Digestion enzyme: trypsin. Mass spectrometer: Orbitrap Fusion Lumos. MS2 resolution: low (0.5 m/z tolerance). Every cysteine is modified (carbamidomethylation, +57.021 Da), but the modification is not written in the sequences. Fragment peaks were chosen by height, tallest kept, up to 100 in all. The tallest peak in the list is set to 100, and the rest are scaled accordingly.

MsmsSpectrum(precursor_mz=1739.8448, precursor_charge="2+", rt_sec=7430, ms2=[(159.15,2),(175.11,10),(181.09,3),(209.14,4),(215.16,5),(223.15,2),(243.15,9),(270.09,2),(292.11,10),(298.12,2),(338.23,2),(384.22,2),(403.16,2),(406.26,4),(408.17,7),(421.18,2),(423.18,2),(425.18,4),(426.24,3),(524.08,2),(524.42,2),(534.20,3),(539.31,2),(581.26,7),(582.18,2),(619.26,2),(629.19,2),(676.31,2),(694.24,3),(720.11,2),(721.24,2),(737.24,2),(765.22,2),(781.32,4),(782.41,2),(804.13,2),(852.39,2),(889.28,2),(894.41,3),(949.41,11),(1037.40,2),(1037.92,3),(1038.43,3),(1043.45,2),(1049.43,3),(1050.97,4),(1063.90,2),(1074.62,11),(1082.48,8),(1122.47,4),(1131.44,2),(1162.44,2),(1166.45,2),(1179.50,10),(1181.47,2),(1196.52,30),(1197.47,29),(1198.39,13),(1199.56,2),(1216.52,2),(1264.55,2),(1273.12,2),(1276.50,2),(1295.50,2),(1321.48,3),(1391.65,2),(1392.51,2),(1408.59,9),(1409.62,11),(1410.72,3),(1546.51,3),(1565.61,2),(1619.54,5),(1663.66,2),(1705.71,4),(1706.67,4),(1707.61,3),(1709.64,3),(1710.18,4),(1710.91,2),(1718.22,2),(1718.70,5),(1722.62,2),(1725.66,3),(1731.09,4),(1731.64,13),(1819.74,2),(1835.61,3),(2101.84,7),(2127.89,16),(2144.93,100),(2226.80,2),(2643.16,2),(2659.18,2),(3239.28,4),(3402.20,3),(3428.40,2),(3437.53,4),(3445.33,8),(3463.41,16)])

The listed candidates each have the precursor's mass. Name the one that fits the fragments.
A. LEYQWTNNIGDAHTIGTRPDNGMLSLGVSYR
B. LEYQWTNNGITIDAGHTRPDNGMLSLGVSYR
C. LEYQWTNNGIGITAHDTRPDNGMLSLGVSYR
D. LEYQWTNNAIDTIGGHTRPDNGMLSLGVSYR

Option A, LEYQWTNNIGDAHTIGTRPDNGMLSLGVSYR.

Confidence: high, 99%
Explained peaks: y1 at 175.11, y2 at 338.23, y3 at 425.18, y5 at 581.26, y6 at 694.24, y7 at 781.32, y8 at 894.41, y10 at 1082.48, y11 at 1196.52, y13 at 1408.59, y19²⁺ at 1037.92, y20 at 2144.93, b2 at 243.15, b3 at 406.26, b4 at 534.20, b5 at 720.11, b8 at 1049.43, b9 at 1162.44, y3-NH3 at 408.17, y6-H2O at 676.31, y11-NH3 at 1179.50, y13-NH3 at 1391.65, y16-NH3 at 1705.71, y20-NH3 at 2127.89, a2 at 215.16, b17-NH3²⁺ or b17-H2O²⁺ at 949.41, precursor-NH3²⁺ at 1731.64, y5 13C at 582.18, y7 13C at 782.41, y13-NH3 13C at 1392.51, y16-NH3 13C at 1706.67